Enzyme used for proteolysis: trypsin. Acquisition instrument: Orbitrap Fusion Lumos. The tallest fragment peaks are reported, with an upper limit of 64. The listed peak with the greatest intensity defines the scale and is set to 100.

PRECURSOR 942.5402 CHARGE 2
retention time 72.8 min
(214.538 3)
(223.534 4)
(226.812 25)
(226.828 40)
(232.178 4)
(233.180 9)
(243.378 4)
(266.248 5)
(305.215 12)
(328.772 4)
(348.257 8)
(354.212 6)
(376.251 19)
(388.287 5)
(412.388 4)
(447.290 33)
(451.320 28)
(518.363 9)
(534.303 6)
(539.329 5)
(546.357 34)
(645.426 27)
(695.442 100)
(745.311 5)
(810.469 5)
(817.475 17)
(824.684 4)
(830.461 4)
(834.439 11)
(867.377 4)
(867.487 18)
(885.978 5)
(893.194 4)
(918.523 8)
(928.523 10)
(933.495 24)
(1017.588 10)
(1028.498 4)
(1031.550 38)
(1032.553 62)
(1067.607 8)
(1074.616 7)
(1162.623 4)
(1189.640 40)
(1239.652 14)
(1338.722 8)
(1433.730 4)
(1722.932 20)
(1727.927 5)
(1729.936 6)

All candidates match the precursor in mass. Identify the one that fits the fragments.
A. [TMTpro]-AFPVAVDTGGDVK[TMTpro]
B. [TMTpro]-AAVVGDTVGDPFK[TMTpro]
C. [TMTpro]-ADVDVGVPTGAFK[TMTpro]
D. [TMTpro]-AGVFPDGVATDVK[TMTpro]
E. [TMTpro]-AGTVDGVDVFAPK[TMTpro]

B, i.e. [TMTpro]-AAVVGDTVGDPFK[TMTpro].

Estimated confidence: 0.99
Labelled peaks:
- y3+, 695.442
- b10+, 1189.640
- b3+, 546.357
- b2+, 447.290
- y1+, 451.320
- b4+, 645.426
- b1+, 376.251
- y5+, 867.487
- b6+, 817.475
- y9+, 1239.652
- tag ion, 305.215
- b8+, 1017.588
- a3+, 518.363
- y7+, 1067.607
- y10+, 1338.722
- a1+, 348.257
- b7+, 918.523
- b9+, 1074.616
- y7++, 534.303
- y4+, 810.469